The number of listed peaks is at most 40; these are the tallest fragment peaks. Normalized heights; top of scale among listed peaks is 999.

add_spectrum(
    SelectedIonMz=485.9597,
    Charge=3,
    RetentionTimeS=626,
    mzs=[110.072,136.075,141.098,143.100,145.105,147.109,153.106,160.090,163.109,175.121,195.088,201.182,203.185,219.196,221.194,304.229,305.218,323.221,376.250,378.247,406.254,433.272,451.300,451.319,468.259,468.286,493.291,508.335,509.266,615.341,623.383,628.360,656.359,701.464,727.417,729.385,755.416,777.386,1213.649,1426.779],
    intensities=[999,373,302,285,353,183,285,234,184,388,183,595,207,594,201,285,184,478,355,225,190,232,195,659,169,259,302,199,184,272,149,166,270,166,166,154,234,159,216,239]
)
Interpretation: (itraq8)-TSYVLHK(itraq8) (95%)
Formula: C53[13C]14H110N16[15N]2O17
Precursor mass error: -9.2 ppm
Intensity explained: 29%
Bond coverage: 5 of 6
Neutral mass: 1454.857 Da
Residues the ladder does not order: L5-H6
Peak identities: 451.319: y1+, 701.464: y3+, 406.254: b1+, 493.291: b2+, 656.359: b3+, 755.416: b4+, 628.360: a3+, 110.072: imm(H), 136.075: imm(Y)

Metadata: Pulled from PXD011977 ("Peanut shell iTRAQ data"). Organism(s): Arachis hypogaea. The sample: run type: fraction series; material: shell; extract: high-pH reversed-phase peptide fraction; itraq channels: mixed treatment conditions. The proteins had been digested by trypsin. Run on TripleTOF 5600.